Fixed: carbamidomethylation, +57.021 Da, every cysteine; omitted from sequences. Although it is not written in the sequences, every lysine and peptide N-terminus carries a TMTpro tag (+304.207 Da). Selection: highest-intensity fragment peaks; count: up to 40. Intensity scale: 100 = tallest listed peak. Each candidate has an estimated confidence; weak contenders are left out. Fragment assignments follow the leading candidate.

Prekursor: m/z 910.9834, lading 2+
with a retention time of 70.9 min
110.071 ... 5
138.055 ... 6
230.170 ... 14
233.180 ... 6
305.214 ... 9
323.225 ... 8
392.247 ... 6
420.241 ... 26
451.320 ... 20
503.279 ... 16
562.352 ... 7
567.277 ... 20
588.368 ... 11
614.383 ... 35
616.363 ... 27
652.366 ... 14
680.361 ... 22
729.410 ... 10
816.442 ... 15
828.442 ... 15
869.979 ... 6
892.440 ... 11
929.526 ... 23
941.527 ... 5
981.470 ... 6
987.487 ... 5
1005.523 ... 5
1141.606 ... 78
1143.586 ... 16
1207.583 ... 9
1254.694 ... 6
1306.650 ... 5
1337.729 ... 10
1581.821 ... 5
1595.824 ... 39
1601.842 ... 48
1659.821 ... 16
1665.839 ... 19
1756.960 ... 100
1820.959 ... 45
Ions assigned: 1141.606 (y7) | 1820.959 (p) | 614.383 (y2) | 616.363 (b3-CH4SO) | 420.241 (b1) | 929.526 (y5) | 680.361 (b3) | 451.320 (y1) | 567.277 (b2) | 503.279 (b2-CH4SO) | 1143.586 (b8-CH4SO) | 828.442 (b5-CH4SO) | 816.442 (y4) | 652.366 (a3) | 892.440 (b5) | 729.410 (y3) | 1337.729 (y9-CH4SO) | 1207.583 (b8) | 305.214 (whole tag) | 1254.694 (y8) | 392.247 (a1) | 941.527 (b6-CH4SO) | 1005.523 (b6) | 1306.650 (b9-CH4SO)
Possible sequences:
1) DM(ox)IPDLSDYK: 0.99
Chemical formula: C68[13C]14H131N13[15N]4O26S; Theoretical neutral mass: 1819.9523 Da; Protein: Dynamin-like GTPase OPA1, mitochondrial (Opa1, Q2TA68); Location: 124-133; Protein's organism: Rattus norvegicus; Precursor neutral mass: 1819.952 Da

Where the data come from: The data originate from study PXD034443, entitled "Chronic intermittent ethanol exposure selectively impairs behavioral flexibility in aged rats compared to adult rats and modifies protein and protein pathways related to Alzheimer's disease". The origin of the sample is Rattus norvegicus. Experimental condition: material: hippocampus; time: young adult (8 weeks old at start); tmt mix: ethanol gavage and water gavage rats; fraction: 21. The peptides come from proteins digested with trypsin. Run on Q Exactive HF.